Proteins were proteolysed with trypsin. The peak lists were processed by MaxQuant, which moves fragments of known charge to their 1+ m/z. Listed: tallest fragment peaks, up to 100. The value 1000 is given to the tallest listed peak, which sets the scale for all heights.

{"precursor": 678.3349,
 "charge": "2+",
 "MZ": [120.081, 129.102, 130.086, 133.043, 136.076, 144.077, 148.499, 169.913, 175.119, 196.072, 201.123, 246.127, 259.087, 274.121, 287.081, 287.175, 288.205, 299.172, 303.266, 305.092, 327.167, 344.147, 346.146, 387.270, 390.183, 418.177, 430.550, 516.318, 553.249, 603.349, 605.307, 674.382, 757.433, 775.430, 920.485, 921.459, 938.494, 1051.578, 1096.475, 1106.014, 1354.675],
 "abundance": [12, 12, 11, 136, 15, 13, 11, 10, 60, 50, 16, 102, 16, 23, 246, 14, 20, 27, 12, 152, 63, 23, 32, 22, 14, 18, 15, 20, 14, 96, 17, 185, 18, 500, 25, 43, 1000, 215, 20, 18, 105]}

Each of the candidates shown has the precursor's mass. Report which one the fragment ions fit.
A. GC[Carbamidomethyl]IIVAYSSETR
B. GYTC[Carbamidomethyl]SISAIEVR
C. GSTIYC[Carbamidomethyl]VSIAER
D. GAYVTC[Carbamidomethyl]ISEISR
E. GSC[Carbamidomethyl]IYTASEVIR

Choice E, GSC[Carbamidomethyl]IYTASEVIR. Tally of matched b and y ions: 1 for A, 3 for B, 2 for C, 1 for D and 11 for E.

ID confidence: high, 99%
Ions assigned: 133.043 [C(cam) immonium]; 136.076 [Y immonium]; 175.119 [y1]; 246.127 [internal C[Carbamidomethyl]I-CO]; 274.121 [internal C[Carbamidomethyl]I]; 287.081 [b3-H2O]; 288.205 [y2]; 305.092 [b3]; 387.270 [y3]; 390.183 [a4]; 418.177 [b4]; 516.318 [y4]; 603.349 [y5]; 674.382 [y6]; 775.430 [y7]; 920.485 [y8-H2O]; 921.459 [y8-NH3]; 938.494 [y8]; 1051.578 [y9]